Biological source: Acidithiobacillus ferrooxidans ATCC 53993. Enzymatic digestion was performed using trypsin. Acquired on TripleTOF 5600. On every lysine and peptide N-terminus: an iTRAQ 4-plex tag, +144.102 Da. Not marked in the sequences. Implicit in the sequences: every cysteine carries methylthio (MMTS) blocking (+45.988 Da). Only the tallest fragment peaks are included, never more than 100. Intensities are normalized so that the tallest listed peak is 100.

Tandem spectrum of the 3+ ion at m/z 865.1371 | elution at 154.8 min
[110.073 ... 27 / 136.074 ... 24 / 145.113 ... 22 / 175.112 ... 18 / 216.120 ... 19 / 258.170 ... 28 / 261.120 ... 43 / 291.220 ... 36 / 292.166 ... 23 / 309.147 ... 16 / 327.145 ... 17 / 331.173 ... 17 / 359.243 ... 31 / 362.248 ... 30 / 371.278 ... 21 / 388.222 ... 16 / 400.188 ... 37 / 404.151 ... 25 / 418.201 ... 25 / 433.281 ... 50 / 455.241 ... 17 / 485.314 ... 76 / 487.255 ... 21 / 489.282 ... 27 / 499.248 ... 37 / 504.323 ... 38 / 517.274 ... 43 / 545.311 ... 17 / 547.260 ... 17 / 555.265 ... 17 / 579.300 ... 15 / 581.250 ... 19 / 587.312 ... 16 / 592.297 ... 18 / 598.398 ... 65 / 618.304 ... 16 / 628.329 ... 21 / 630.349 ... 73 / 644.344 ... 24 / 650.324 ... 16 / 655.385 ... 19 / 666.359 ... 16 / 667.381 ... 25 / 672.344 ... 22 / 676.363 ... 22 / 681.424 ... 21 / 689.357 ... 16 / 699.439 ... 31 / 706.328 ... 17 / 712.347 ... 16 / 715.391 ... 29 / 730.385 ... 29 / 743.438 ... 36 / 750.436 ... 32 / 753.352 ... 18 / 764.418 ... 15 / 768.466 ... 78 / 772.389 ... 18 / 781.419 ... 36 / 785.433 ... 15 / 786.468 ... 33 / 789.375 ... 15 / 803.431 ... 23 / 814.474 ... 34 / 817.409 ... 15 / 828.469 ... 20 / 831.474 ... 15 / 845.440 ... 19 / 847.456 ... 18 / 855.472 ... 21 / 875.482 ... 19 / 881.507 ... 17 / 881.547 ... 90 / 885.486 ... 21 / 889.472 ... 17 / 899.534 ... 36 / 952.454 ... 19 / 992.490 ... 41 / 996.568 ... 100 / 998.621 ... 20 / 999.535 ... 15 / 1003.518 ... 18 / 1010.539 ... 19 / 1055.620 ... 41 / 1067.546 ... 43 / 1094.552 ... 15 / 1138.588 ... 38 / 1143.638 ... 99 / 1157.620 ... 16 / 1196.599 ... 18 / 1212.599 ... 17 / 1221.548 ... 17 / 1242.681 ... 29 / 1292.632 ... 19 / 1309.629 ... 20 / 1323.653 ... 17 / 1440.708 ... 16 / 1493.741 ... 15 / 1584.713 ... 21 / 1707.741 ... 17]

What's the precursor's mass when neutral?
The neutral mass is 2592.389 Da, from (m/z − 1.00728) × 3.

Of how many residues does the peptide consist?
A total of 26 residues.

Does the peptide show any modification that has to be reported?
Modifications to report: none.

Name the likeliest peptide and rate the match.
ADSVLIAAGGTGGHVFPALAVADALR
Confidence: confident

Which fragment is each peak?
| m/z | ion |
|---|---|
| 996.568 | y10 |
| 1143.638 | y11 |
| 630.349 | b5 |
| 517.274 | b4 |
| 400.188 | b3-H2O |
| 899.534 | y9 |
| 743.438 | b6 |
| 814.474 | b7 |
| 359.243 | y3 |
| 110.073 | imm H |
| 418.201 | b3 |
| 676.363 | b14++ |
| 881.507 | y9-H2O |
| 331.173 | b2 |
| 545.311 | y5 |
| 1157.620 | b12 |
| 999.535 | b10 |
Apparently also in the isolation window: IINITSIVGVMGNAGQTNYAAAK (3+, m/z 865.47): y2 362.248, b2 371.278, b3 485.314, y4 504.323, b4 598.398, y8 1010.539, y10 1138.588